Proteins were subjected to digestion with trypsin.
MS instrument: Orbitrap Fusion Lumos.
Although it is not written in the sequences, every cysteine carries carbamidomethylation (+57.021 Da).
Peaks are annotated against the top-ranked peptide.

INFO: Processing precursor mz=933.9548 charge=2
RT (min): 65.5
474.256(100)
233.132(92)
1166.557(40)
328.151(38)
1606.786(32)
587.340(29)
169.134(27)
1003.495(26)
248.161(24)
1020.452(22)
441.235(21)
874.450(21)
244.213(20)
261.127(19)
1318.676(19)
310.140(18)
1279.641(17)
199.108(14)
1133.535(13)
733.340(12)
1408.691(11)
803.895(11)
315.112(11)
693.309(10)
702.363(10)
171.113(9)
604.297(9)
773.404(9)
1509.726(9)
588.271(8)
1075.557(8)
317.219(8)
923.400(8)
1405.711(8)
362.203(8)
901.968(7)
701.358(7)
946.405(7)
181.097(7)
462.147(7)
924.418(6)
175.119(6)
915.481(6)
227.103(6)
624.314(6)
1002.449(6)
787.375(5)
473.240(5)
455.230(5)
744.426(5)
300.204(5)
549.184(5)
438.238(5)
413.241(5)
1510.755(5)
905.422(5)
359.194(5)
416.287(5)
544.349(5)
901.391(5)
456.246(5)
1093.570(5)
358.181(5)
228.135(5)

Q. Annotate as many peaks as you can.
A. 171.113 -> PT-CO internal, 181.097 -> PT-H2O internal, 199.108 -> PT internal, 227.103 -> PE internal, 233.132 -> a2, 248.161 -> y2, 261.127 -> b2, 310.140 -> PTE-H2O internal, 328.151 -> PTE internal, 358.181 -> b3, 359.194 -> y3-H2O, 441.235 -> LPTE internal, 456.246 -> y4-H2O, 474.256 -> y4, 587.340 -> y5, 588.271 -> b5, 604.297 -> PTELY internal, 701.358 -> b6, 702.363 -> y6, 733.340 -> PTELYE internal, 773.404 -> y7, 803.895 -> y14++, 874.450 -> y8, 1003.495 -> y9, 1166.557 -> y10, 1279.641 -> y11, 1408.691 -> y12, 1509.726 -> y13, 1606.786 -> y14

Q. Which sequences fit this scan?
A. M[Oxidation]LPTELYETADIPETK - near certain

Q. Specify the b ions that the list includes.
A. b2, b3, b5 and b6.